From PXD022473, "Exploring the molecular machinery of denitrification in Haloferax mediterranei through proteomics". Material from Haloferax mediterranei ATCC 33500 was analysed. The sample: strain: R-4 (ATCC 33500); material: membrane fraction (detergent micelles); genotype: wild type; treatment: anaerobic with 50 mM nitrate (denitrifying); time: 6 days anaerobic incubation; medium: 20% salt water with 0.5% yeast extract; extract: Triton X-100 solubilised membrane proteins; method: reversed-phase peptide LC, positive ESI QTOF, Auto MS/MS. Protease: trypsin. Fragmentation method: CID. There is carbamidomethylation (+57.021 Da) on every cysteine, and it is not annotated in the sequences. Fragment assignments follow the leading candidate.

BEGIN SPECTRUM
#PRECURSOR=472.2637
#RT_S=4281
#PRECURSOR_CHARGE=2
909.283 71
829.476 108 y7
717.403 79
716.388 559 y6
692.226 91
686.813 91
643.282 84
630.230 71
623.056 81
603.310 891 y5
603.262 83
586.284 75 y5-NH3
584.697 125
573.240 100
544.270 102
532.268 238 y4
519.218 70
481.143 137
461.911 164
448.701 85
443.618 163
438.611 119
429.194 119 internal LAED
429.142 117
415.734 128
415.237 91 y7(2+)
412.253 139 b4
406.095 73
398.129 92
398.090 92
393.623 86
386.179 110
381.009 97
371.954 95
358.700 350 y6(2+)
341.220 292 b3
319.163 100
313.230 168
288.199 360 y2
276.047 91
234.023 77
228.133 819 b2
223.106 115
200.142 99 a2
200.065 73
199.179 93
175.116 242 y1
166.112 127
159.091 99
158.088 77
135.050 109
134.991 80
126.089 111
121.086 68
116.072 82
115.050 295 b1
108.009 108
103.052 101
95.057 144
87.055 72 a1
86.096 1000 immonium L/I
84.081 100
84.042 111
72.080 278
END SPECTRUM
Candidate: (+43.01)-ALLAEDLR
Posterior probability: 90%
PTMs: carbamylation on the N-terminus | Theoretical neutral mass: 942.5134 Da | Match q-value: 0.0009 | Protein: DNA-binding protein (HFX_0632, I3R296) | Location: 18-25 | Species: Haloferax mediterranei | Measured neutral mass: 942.513 Da | Order not shown by the fragments: E5-D6